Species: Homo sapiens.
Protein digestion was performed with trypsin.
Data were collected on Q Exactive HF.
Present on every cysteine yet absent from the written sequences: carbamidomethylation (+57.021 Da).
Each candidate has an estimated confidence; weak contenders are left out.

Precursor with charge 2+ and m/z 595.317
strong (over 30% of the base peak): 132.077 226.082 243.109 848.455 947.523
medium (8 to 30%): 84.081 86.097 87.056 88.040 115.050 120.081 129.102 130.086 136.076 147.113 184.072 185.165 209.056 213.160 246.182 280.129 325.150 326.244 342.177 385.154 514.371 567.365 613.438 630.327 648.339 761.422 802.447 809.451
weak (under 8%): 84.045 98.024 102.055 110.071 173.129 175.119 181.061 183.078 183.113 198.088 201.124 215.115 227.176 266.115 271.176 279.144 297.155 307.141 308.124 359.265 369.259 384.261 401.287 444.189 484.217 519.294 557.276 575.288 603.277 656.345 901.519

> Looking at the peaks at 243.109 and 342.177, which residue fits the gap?
Here the gap is 99.068, a match for valine (V) with its residue mass of 99.068.

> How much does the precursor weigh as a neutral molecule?
Mass (neutral) 1188.619 Da, computed as (m/z − 1.00728) × 2.

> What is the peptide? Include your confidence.
NQVSLT(+27.99)CLVK
Match confidence: good, 90%

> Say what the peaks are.
84.05: Q-NH3 immonium, 84.08: K-NH3 immonium, 86.10: L/I immonium, 87.06: a1, 129.10: y1-H2O, 130.09: y1-NH3, 147.11: y1, 173.13: int SL-CO, 183.11: int SL-H2O, 185.17: int LV-CO, 201.12: int SL, 213.16: int LV, 215.12: a2, 226.08: b2-NH3, 243.11: b2, 246.18: y2, 325.15: b3-NH3, 342.18: b3, 359.27: y3, 519.29: y4, 630.33: y5-H2O, 648.34: y5, 761.42: y6, 848.46: y7, 947.52: y8

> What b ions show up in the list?
b2 and b3.

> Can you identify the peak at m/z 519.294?
The ion observed at m/z 519.294 is y4. It represents the last 4 residues (CLVK), charge 1+.

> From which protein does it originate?
Immunoglobulin gamma-1 heavy chain (P0DOX5), residues 363 to 372; the same sequence is also encoded elsewhere (other genes: 4).